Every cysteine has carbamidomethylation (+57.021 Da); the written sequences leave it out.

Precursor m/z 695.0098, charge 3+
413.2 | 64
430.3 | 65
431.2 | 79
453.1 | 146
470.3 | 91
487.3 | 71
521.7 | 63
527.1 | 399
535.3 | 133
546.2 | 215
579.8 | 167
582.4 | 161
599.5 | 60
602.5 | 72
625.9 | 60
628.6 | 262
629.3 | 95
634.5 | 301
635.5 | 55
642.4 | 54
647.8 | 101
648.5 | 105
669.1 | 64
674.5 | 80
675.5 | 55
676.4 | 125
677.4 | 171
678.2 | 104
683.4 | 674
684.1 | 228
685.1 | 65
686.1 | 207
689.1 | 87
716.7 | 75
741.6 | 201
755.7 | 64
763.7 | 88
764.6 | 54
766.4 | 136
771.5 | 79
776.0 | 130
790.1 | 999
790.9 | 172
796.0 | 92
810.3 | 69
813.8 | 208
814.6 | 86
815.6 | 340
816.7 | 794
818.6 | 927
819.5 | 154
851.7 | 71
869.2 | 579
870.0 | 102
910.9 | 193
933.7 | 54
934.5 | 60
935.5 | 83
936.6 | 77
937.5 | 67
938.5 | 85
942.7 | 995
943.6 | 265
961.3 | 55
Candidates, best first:
- QAFTGPPENVRDHVMAASR (0.99)
Mods: none; Precursor mass error: +0.5 ppm; Matched intensity: 43%; Bonds covered: 10 of 18; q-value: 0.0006; Organism: Chlamydomonas reinhardtii
Marked peaks:
- y5+, 535.3
- y6+, 634.5
- y7+, 771.5
- y11++, 628.6
- y13++, 741.6
- y14++, 790.1
- y14+++, 527.1
- y15++, 818.6
- y16++, 869.2
- y17++, 942.7
- b6+, 602.5
- b11++, 599.5
- b4-H2O+, 430.3
- b5-H2O+, 487.3
- y6+ 13C, 635.5

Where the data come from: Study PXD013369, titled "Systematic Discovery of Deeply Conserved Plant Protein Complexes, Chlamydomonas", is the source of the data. The sample was taken from Chlamydomonas reinhardtii. Sample details: run type: fraction series; strain: UTEX 2337 (cell wall-less); material: whole cells; extract: nuclear extract (CelLytic PN kit); method: size exclusion fractionation (BioSep-SEC-s4000), Orbitrap Fusion; fraction: 27. Proteins were cut into peptides with trypsin. Low-resolution MS/MS; allow 0.5 m/z on fragment masses.